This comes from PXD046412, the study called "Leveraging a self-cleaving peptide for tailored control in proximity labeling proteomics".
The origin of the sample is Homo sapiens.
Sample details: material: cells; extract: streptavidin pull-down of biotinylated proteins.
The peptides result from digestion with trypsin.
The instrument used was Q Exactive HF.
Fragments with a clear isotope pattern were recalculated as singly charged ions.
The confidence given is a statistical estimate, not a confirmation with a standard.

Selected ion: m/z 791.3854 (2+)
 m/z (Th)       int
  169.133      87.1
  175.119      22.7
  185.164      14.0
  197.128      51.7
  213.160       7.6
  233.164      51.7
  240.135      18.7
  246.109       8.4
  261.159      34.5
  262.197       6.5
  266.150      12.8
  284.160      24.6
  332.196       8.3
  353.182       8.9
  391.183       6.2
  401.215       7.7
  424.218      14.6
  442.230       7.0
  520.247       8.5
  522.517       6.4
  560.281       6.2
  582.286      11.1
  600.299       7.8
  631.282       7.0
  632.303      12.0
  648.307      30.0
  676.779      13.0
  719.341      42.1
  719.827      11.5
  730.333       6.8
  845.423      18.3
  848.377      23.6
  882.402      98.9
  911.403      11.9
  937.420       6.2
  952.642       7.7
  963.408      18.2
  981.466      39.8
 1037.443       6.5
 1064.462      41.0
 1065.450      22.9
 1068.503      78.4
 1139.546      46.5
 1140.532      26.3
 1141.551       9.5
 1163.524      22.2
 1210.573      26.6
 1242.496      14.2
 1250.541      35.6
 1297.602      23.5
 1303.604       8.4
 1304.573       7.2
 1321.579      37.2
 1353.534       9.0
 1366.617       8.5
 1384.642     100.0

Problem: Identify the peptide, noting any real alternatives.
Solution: FIASVTDSENTNQR [probable]

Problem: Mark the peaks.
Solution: 233.164 (a2), 1064.462 (y9), 1321.579 (y12), 1250.541 (y11), 261.159 (b2), 848.377 (y7), 175.119 (y1), 1163.524 (y10), 963.408 (y8), 632.303 (y5), 1303.604 (y12-H2O), 332.196 (b3), 401.215 (b4-H2O), 1304.573 (y12-NH3)
Probably mixed in: PVSSAASVYAGAGGSGSR [z=2] - 197.128 (b2), 284.160 (b3), 442.230 (b5), 520.247 (y6), 600.299 (b7), 648.307 (y8), 719.341 (y9), 882.402 (y10), 981.466 (y11), 1068.503 (y12), 1139.546 (y13), 1210.573 (y14), 1297.602 (y15), 1384.642 (y16)